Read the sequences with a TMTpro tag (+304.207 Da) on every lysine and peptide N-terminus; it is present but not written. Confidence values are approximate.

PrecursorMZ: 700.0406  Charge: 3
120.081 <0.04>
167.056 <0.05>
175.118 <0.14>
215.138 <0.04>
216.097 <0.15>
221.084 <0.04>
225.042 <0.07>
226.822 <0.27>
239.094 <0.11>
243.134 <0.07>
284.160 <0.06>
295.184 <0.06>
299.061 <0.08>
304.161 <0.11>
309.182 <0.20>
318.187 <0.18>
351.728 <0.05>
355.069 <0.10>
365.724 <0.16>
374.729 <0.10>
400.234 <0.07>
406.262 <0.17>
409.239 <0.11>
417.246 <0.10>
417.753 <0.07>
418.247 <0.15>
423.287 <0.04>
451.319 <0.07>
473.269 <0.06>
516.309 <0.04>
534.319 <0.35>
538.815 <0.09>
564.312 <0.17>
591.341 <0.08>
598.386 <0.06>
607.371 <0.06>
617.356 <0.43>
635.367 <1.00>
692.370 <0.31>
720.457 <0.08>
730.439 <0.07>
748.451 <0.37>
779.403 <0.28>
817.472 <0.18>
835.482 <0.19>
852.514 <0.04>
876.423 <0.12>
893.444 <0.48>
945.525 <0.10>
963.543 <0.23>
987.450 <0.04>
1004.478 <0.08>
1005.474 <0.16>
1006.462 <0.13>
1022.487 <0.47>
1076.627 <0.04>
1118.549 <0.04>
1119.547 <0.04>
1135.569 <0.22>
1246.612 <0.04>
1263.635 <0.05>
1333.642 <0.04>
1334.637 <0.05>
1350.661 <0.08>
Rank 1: TQTLSQLENSGAFIER [very high, 99%]
Chemical formula: C84[13C]7H149N23[15N]2O31; Precursor error: -1.3 ppm; Backbone bonds with an ion: 14 of 15; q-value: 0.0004; Measured neutral mass: 2097.100 Da; Order taken from the database: G11-A12
Peak identities: 120.081 = immonium F, 175.118 = y1, 215.138 = internal TL, 216.097 = internal SQ, 243.134 = internal LE, 304.161 = y2, 406.262 = b1, 417.246 = y3, 516.309 = b2-H2O, 534.319 = b2, 564.312 = y4, 607.371 = a3, 617.356 = b3-H2O, 635.367 = b3, 692.370 = y6, 720.457 = a4, 730.439 = b4-H2O, 748.451 = b4, 779.403 = y7, 817.472 = b5-H2O, 835.482 = b5, 876.423 = y8-NH3, 893.444 = y8, 945.525 = b6-H2O, 963.543 = b6, 1004.478 = y9-H2O, 1022.487 = y9, 1076.627 = b7, 1118.549 = y10-NH3, 1119.547 = y10-NH3 M+1, 1135.569 = y10, 1246.612 = y11-NH3, 1263.635 = y11, 1333.642 = y12-NH3, 1334.637 = y12-NH3 M+1, 1350.661 = y12

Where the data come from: Enzymatic digestion was performed using trypsin. Acquired on Orbitrap Fusion Lumos.